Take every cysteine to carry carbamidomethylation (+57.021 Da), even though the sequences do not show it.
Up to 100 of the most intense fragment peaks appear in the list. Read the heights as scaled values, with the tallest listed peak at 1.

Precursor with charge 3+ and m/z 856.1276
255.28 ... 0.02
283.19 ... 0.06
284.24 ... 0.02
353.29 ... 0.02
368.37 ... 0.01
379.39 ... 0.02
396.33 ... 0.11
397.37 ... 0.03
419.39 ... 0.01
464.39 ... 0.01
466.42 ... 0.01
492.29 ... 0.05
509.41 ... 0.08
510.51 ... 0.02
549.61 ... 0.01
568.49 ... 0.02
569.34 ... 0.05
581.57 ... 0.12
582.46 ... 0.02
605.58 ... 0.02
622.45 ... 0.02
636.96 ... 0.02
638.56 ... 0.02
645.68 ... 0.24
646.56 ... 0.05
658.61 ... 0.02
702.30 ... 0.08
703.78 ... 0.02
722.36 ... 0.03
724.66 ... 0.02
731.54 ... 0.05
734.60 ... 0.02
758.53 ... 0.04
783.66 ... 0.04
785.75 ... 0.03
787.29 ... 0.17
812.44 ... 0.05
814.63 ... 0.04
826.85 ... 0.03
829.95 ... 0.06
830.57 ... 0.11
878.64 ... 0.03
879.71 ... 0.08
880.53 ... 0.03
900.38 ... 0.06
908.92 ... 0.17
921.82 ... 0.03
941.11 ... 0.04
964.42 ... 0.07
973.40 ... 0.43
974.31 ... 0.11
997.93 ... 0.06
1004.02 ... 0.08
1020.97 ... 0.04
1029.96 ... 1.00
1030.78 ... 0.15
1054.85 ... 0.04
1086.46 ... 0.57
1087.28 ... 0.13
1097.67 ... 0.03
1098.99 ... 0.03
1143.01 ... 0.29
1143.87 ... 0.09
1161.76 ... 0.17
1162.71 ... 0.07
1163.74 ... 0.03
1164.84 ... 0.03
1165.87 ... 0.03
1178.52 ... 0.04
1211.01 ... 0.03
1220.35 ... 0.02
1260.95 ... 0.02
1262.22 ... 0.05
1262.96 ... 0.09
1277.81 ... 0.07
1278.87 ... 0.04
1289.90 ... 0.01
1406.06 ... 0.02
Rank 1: [+26.0157]-QGALLLEQDGIIKPWM[+15.9949]GGEISLR
P(correct): 80%
Neutral mass: 2565.361 Da
Peak annotations: 1029.96 y18++; 1086.46 y19++; 973.40 y17++; 1143.01 y20++; 645.68 y11++; 787.29 y14++; 908.92 y16++; 1161.76 y10; 581.57 y10++; 396.33 b4; 879.71 b8; 702.30 y12++; 509.41 b5; 1277.81 b12; 1162.71 y10 13C; 283.19 b3; 731.54 y7; 492.29 b5-NH3; 758.53 y13++; 1278.87 b12 13C; 880.53 b8 13C; 1164.84 b11; 878.64 y8; 397.37 b4 13C; 255.28 a3; 510.51 b5 13C; 622.45 b6

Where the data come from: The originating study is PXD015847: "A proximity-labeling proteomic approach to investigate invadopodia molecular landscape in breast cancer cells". The biological source of the sample is Homo sapiens. BioID proximity biotinylation was used to map the in-cell neighbours of the invadopodia protein Tks5 in MDA-MB-231 breast cancer cells seeded on gelatin. Biotinylated proteins captured from cells expressing full-length Tks5-BirA*, PX-domain-deleted Tks5-BirA* (short form, not localized to invadopodia) or BirA* alone were compared by label-free quantification, with biological duplicates each injected three times. Proteolysis: trypsin. Instrument of acquisition: LTQ Orbitrap Velos. Expect fragment mass errors of up to 0.5 m/z.